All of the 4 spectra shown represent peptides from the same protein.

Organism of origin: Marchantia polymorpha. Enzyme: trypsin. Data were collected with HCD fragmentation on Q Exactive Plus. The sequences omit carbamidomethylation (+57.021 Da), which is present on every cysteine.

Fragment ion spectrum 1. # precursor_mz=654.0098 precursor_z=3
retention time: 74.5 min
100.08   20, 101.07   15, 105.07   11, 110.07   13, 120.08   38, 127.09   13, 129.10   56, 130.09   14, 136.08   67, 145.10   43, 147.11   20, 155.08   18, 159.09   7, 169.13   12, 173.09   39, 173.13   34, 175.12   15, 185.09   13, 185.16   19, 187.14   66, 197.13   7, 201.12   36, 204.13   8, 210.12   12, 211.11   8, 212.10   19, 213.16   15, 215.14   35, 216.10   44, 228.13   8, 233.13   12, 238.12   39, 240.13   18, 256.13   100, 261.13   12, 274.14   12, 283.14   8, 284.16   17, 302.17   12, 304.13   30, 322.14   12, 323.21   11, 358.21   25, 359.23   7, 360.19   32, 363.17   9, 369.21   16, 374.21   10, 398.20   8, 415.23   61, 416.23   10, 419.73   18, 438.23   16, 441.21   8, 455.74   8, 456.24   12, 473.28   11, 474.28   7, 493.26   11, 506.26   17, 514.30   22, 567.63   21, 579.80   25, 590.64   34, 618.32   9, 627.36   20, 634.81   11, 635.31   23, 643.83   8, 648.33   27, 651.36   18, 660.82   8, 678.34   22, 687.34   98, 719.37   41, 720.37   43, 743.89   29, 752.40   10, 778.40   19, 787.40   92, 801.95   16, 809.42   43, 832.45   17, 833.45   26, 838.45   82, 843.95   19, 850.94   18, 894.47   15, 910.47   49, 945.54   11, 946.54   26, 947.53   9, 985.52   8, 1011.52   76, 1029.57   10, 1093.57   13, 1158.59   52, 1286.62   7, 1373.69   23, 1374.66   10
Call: ATTLSISQFTTGTHVGPGGK
Certainty: confident, 99%
Not ruled out: nothing close
Peak labels: y1 (147.11) | y2 (204.13) | y4 (358.21) | y5 (415.23) | y6 (514.30) | y7 (651.36) | y8 (752.40) | y9 (809.42) | y10 (910.47) | y10²⁺ (455.74) | y11 (1011.52) | y11²⁺ (506.26) | y12 (1158.59) | y12²⁺ (579.80) | y13²⁺ (643.83) | y14 (1373.69) | y14²⁺ (687.34) | y15²⁺ (743.89) | y16²⁺ (787.40) | y17²⁺ (843.95) | y18²⁺ (894.47) | b2 (173.09) | b3 (274.14) | y1-H2O (129.10) | y1-NH3 (130.09) | y5-NH3 (398.20) | y13-NH3²⁺ (635.31) | y14-H2O²⁺ (678.34) | y16-H2O²⁺ (778.40) | b2-H2O (155.08) | b3-H2O (256.13) | b4-H2O (369.21) | b5-H2O (456.24) | a2 (145.10) | p-NH3³⁺ (648.33) | internal-LS-CO (173.13) | internal-TL-CO (187.14) | internal-TL-H2O (197.13) | internal-LS (201.12) | internal-GPG (212.10) | internal-TL (215.14) | internal-SQ (216.10) | internal-TLS-H2O (284.16) | internal-TLS (302.17) | internal-SQF (363.17) | imm(Q) (101.07) | imm(H) (110.07) | imm(F) (120.08)
Further peaks fit a co-eluting peptide: ASYFPNPANIGR [z=2] - y1 (175.12) | b3 (322.14) | y6 (627.36) | y8 (838.45) | y9 (985.52)

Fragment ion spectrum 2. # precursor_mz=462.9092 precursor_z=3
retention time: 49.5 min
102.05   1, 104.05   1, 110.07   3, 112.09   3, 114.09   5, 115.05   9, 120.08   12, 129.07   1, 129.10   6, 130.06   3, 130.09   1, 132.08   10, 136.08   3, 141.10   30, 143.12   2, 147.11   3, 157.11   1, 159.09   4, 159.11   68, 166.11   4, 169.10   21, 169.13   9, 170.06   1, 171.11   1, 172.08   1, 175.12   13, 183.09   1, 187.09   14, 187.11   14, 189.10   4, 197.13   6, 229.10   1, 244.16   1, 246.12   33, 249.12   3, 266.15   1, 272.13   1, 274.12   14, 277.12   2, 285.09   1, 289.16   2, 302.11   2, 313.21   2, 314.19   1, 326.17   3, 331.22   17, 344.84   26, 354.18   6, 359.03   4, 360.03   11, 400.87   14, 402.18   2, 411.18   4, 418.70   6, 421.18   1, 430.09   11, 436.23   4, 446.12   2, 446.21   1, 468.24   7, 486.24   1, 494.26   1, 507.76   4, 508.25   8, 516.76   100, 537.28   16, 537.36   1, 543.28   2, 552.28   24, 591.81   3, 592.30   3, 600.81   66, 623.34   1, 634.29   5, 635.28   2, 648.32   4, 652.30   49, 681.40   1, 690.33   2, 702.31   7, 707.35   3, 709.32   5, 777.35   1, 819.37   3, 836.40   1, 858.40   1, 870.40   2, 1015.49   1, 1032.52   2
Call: SVPAPVEGFGDRR
Certainty: confident, 99%
Not ruled out: nothing close
Peak labels: y1 (175.12) | y2 (331.22) | y2²⁺ (166.11) | y6 (707.35) | y6²⁺ (354.18) | y7 (836.40) | y7²⁺ (418.70) | y8²⁺ (468.24) | y9 (1032.52) | y9²⁺ (516.76) | y10²⁺ (552.28) | y11²⁺ (600.81) | y11³⁺ (400.87) | b2 (187.11) | y1-H2O (157.11) | y2-H2O (313.21) | y2-NH3 (314.19) | y4-NH3 (486.24) | y6-NH3 (690.33) | y7-NH3 (819.37) | y9-NH3 (1015.49) | y9-H2O²⁺ (507.76) | y9-NH3²⁺ (508.25) | y10-H2O²⁺ (543.28) | y11-H2O²⁺ (591.81) | y11-NH3²⁺ (592.30) | b2-H2O (169.10) | b3-H2O (266.15) | a2 (159.11) | internal-VP-CO (169.13) | internal-VP (197.13) | internal-DR (272.13) | internal-PVE (326.17) | internal-PAPVE (494.26) | imm(E) (102.05) | imm(R-NH3) (112.09) | imm(F) (120.08)

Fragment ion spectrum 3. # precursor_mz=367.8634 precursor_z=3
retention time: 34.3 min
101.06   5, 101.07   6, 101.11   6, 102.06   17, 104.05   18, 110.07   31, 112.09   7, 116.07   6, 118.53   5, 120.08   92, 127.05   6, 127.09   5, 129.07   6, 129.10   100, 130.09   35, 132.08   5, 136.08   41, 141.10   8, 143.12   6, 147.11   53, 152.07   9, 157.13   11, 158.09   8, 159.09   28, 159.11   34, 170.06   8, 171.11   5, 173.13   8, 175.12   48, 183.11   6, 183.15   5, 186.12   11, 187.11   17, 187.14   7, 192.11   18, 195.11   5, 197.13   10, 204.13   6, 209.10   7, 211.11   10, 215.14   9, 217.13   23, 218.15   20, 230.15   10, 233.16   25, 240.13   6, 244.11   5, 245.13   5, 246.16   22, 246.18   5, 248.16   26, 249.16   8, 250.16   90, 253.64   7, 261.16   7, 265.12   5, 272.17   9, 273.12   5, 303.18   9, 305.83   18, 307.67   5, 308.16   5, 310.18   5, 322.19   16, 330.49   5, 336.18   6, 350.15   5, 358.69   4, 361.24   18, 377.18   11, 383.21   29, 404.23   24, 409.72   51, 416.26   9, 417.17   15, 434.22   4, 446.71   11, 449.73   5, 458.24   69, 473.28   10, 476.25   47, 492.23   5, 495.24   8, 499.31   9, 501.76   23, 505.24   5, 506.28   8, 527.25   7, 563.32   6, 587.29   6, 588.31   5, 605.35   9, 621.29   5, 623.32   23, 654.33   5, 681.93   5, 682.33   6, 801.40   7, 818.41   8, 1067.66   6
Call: VSPFGDARPR
Certainty: confident, 99%
Not ruled out: nothing close
Peak labels: y1 (175.12) | y2 (272.17) | y4 (499.31) | y4²⁺ (250.16) | y5²⁺ (307.67) | y6²⁺ (336.18) | y7 (818.41) | y7²⁺ (409.72) | y8²⁺ (458.24) | y8³⁺ (305.83) | y9²⁺ (501.76) | b2 (187.11) | y1-NH3 (158.09) | y6-NH3 (654.33) | y7-NH3 (801.40) | y8-NH3²⁺ (449.73) | a2 (159.11) | internal-PFGD (417.17) | imm(R-NH3) (112.09) | imm(F) (120.08)

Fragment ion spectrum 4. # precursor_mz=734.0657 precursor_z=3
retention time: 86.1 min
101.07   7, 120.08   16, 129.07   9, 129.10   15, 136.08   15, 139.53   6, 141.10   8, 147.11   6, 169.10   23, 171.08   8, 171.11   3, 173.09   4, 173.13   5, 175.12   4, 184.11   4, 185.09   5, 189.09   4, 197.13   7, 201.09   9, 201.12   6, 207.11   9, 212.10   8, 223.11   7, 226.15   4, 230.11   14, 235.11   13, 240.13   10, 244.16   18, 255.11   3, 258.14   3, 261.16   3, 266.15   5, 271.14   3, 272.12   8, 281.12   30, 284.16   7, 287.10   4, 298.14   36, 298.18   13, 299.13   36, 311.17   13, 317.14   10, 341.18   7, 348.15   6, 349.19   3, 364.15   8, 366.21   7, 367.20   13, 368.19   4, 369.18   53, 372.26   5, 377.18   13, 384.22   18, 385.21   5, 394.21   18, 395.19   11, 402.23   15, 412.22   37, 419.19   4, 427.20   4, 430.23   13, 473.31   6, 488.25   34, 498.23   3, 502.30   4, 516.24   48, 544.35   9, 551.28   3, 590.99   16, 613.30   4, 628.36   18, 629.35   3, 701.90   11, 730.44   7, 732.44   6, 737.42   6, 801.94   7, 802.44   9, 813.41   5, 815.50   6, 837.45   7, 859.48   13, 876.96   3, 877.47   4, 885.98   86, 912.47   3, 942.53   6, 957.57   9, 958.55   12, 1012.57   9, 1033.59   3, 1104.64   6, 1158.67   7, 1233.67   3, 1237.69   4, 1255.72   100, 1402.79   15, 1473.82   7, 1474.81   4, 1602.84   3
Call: GATSLPAEAFPSLVESVATKPK
Certainty: confident, 99%
Not ruled out: nothing close
Peak labels: y1 (147.11) | y2 (244.16) | y3 (372.26) | y4 (473.31) | y5 (544.35) | y7 (730.44) | y8 (859.48) | y9 (958.55) | y11 (1158.67) | y12 (1255.72) | y12²⁺ (628.36) | y13 (1402.79) | y13²⁺ (701.90) | y14 (1473.82) | y14²⁺ (737.42) | y15²⁺ (801.94) | y16²⁺ (837.45) | y17²⁺ (885.98) | y18²⁺ (942.53) | b2 (129.07) | b3 (230.11) | b4 (317.14) | b5 (430.23) | y1-H2O (129.10) | y2-H2O (226.15) | y17-NH3²⁺ (877.47) | b3-H2O (212.10) | b4-H2O (299.13) | b5-H2O (412.22) | a2 (101.07) | a5 (402.23) | internal-PA-CO (141.10) | internal-PA (169.10) | internal-TS-H2O (171.08) | internal-VA (171.11) | internal-AT (173.09) | internal-SL-CO (173.13) | internal-PS (185.09) | internal-TS (189.09) | internal-AE (201.09) | internal-SL (201.12) | internal-SVA-H2O (240.13) | internal-SVA (258.14) | internal-AEA (272.12) | internal-PAE (298.14) | internal-SLP (298.18) | internal-EAF (348.15) | internal-PAEA (369.18) | internal-AEAF (419.19) | internal-PAEAF (516.24) | imm(F) (120.08) | y15²⁺ 13C (802.44)

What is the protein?
Uncharacterized protein (AXG93_517s1380, A0A176VJN6).

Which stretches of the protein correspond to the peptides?
GATSLPAEAFPSLVESVATKPK (24-45), ATTLSISQFTTGTHVGPGGK (49-68), SVPAPVEGFGDRR (229-241), VSPFGDARPR (456-465).

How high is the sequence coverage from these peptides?
13%, that is 65 of 508 residues.